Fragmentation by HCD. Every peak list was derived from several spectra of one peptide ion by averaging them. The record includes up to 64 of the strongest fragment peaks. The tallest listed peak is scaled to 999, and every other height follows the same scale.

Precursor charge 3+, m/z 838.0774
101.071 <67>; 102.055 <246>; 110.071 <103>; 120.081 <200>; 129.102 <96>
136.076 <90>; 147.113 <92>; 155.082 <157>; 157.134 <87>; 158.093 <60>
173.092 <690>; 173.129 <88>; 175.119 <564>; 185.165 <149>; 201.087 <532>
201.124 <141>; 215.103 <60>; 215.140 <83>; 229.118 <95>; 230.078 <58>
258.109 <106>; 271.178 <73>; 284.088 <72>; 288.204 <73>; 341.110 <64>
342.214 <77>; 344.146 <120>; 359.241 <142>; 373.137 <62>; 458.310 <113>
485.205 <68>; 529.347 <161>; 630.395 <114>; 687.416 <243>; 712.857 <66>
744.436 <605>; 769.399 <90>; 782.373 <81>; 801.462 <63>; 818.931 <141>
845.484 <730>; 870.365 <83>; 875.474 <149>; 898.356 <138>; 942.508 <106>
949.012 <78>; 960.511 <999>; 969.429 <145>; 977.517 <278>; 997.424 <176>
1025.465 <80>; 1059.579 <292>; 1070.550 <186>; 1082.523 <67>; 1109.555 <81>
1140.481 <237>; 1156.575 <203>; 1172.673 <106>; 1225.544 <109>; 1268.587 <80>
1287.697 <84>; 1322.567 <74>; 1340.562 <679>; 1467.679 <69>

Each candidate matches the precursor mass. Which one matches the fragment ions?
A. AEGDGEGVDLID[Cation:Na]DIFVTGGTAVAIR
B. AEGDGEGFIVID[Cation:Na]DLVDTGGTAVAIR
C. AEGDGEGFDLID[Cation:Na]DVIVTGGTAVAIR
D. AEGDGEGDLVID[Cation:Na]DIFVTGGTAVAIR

Answer: B

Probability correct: 99%
Assignments:
y10	960.511
y9	845.484
a2	173.092
b13	1340.562
y8	744.436
y1	175.119
b2	201.087
y11	1059.579
y19 2+	977.517
E immonium	102.055
y7	687.416
y23 2+	1156.575
F immonium	120.081
y21 2+	1070.550
y5	529.347
y17 2+	875.474
y3	359.241
internal-DL-CO	201.124
y16 2+	818.931
y6	630.395
y4	458.310
b12	1225.544
b3	258.109
y10-H2O	942.508
y12	1172.673
internal-DL	229.118
y15 2+	769.399
y13	1287.697
y18 2+	949.012
y3-NH3	342.214
y2	288.204
y2-NH3	271.178
y14 2+	712.857
b4	373.137
y1-NH3	158.093
internal-VD	215.103
internal-GDG	230.078